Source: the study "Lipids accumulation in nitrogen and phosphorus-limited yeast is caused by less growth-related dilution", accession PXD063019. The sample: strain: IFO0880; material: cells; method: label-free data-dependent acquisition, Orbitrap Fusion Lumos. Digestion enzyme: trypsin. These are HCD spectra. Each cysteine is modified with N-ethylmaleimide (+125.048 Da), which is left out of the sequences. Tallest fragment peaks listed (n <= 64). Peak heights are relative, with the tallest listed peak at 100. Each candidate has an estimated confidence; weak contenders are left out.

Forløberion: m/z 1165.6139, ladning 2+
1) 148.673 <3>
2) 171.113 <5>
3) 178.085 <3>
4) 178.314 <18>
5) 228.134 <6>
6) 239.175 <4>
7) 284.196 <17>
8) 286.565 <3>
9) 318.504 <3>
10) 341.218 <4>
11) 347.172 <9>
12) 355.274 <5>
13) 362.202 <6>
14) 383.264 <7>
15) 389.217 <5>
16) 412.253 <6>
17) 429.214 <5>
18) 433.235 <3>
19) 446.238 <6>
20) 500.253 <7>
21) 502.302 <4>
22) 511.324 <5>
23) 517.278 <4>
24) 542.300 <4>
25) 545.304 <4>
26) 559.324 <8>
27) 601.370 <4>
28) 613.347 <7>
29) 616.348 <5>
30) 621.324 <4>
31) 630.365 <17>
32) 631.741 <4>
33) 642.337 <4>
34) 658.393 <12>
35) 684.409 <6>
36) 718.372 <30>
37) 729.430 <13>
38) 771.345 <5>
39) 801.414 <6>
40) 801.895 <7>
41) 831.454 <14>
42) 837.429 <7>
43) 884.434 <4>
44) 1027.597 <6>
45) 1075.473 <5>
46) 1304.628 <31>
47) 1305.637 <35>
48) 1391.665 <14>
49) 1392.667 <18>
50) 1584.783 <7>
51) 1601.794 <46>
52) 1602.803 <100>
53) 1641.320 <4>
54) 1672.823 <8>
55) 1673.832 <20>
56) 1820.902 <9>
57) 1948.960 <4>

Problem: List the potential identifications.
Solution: {"VALVQFAPLSPSSSDLPTSASQK": "confident, 99%"}

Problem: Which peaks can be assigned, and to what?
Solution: 171.11 [b2], 284.20 [b3], 341.22 [internal-LVQ], 347.17 [internal-QFA], 362.20 [y3], 383.26 [b4], 412.25 [internal-ALVQ], 433.24 [y4], 446.24 [internal-VQFA], 511.32 [b5], 621.32 [y6], 658.39 [b6], 718.37 [y7], 729.43 [b7], 801.41 [y16^2], 831.45 [y8], 1304.63 [y13], 1305.64 [y13 isotope], 1391.67 [y14], 1392.67 [y14 isotope], 1584.78 [y16-17], 1601.79 [y16], 1672.82 [y17]

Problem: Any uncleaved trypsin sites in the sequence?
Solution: No missed cleavages.

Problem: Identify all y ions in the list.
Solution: y3, y4, y6, y7, y8, y13, y14, y16 and y17.

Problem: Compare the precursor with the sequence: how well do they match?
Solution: Calc. m/z 1165.6155, error -1.4 ppm.